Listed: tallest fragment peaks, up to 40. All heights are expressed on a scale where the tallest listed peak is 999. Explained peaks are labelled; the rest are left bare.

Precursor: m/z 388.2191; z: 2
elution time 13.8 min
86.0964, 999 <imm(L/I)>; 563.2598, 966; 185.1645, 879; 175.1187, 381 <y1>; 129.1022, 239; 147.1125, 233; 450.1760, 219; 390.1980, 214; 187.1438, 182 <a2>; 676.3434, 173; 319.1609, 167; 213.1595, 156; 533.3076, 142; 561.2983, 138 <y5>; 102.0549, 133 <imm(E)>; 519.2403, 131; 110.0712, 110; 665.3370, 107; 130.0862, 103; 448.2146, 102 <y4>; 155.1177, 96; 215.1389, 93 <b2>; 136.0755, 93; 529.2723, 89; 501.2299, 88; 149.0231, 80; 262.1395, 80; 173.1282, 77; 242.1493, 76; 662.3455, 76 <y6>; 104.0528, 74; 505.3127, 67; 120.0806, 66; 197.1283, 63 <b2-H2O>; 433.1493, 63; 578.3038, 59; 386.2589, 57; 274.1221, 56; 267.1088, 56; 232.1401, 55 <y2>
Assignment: LTISEGR
How sure: 0.95
Other contenders: none
Chemical formula: C32H58N10O12; Theoretical neutral mass: 774.4236 Da; Error: +0.1 ppm; Intensity explained: 31%; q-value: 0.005; Source protein: Ribosomal small subunit pseudouridine synthase A (rsuA, P0AA45); Species: Escherichia coli; Order not fixed by the main ion series: S4-E5
Probable co-eluting peptide: KVYAAIEAGDK [z=3] - y1 at 147.1125 | y2 at 262.1395 | y3 at 319.1609 | y4 at 390.1980 | y5 at 519.2403 | b5 at 533.3076

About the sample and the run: The sample was taken from Escherichia coli. Experimental condition: material: cells; medium: M9 minimal medium with glucose; extract: TCA-acetone protein extract, FASP tryptic digest; treatment: 13C-glucose labelling; dose: 5% 13C atom abundance. Cleavage enzyme: trypsin. Instrument: Orbitrap Fusion (fragmentation by HCD).